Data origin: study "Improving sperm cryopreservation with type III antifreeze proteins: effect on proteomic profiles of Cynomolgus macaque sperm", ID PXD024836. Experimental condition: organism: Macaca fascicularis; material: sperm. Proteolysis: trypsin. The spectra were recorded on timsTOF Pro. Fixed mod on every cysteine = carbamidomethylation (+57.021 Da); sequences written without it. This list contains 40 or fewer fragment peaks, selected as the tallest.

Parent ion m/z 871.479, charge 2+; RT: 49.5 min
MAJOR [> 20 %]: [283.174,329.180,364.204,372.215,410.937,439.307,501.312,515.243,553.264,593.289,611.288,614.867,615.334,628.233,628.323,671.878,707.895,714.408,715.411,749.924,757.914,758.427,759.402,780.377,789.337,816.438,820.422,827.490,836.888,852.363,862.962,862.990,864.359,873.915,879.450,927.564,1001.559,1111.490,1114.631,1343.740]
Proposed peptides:
* INTADISTVIVDKPQK 0.99
Modified residues: none
Explained intensity: 41%
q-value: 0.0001
Peak annotations: 827.490 (y7); 628.323 (b6); 1114.631 (y10); 615.334 (y5); 862.962 (parent-NH3^2); 757.914 (y14^2); 714.408 (y6); 515.243 (b5); 329.180 (b3); 372.215 (y3); 611.288 (b6-NH3); 671.878 (y12^2)